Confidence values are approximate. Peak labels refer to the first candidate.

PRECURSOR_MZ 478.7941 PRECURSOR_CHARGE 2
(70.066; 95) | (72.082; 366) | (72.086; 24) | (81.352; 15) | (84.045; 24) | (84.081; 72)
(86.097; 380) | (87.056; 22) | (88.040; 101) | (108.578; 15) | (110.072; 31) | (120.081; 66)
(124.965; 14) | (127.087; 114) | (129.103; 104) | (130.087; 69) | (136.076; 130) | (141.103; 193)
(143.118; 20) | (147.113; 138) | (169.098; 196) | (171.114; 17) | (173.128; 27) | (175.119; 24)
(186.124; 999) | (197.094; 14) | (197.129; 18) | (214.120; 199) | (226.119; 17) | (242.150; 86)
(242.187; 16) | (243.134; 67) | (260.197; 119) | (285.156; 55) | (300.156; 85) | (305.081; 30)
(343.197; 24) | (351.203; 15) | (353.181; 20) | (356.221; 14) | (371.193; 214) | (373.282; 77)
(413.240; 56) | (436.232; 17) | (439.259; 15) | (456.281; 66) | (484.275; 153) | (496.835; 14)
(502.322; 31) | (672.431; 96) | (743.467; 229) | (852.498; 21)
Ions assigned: y(1) (147.113); y(2) (260.197); y(3) (373.282); y(4) (502.322); y(6) (672.431); y(7) (743.467); b(2) (214.120); b(3) (285.156); y(1)-H2O (129.103); y(1)-NH3 (130.087); y(2)-H2O (242.187); b(2)-NH3 (197.094); a(1) (87.056); a(2) (186.124); internal-VA-CO (143.118); internal-VA (171.114); internal-AGI (242.150); internal-IE (243.134); internal-GIE (300.156); internal-IEI (356.221); internal-AGIE (371.193); internal-GIEI (413.240); imm V (72.082); imm E-H2O (84.045); imm K-NH3 (84.081); imm L/I (86.097)
Candidates:
1) NVAGIEIIK (99%)
Modified residues: none
Intensity explained: 71%
Source protein: Mitochondrial ribosomal protein (SMACR_02212, A0A8S8ZRM3)

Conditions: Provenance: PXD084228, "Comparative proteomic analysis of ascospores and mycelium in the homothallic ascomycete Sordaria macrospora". This sample is of Sordaria macrospora origin. Experimental condition: genotype: wild type; medium: SWG medium. Proteins were subjected to digestion with trypsin. Note that the data were acquired on Q Exactive HF with HCD fragmentation.